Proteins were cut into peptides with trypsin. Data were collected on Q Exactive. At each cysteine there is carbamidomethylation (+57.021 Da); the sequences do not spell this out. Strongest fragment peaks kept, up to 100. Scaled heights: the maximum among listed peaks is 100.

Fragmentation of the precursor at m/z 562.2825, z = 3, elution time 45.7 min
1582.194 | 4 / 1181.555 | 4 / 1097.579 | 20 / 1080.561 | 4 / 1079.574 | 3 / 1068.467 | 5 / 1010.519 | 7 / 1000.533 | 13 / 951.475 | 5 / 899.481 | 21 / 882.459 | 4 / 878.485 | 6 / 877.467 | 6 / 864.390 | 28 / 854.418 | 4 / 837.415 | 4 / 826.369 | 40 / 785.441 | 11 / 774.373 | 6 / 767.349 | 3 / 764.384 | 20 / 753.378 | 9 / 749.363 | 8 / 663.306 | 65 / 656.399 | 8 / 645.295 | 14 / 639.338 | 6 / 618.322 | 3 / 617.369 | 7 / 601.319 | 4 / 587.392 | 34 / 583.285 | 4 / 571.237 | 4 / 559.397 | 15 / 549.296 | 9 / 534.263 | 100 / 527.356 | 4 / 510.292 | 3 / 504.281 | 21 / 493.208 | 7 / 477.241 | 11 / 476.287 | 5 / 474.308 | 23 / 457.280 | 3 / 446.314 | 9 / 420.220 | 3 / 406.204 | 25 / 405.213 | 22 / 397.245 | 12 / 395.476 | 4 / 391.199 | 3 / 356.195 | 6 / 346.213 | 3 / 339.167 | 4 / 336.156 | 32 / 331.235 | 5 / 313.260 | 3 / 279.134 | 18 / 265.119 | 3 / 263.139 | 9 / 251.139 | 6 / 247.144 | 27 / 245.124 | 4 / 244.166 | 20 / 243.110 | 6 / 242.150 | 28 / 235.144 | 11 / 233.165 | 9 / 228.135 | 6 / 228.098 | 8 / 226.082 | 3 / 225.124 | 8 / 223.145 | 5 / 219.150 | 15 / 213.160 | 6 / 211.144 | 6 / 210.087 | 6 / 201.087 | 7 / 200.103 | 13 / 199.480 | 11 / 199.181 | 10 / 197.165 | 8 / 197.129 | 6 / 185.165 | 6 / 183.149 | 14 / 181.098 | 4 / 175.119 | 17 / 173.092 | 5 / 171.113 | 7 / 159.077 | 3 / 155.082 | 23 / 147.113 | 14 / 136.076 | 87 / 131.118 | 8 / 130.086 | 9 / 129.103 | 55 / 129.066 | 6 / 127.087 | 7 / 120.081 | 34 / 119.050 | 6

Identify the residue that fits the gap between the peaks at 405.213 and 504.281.
The spacing comes out at 99.068. That corresponds to valine (V), residue mass 99.068.

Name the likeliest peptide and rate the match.
LQYVLNQYEGAGSSR (prob. 99%)

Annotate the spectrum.
175.119,y1
406.204,y4
477.241,y5
534.263,y6
663.306,y7
826.369,y8
1068.467,y10
1181.555,y11
242.150,b2
405.213,b3
504.281,b4
617.369,b5
245.124,y2-NH3
645.295,y7-H2O
225.124,b2-NH3
476.287,a4
356.195,int LNQ
391.199,int QYV
136.076,immonium Y

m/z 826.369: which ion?
m/z 826.369 = y8; the last 8 residues (YEGAGSSR), charge 1+.

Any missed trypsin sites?
No missed sites.

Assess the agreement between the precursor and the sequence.
The computed m/z is 562.2812; the error is therefore +2.4 ppm.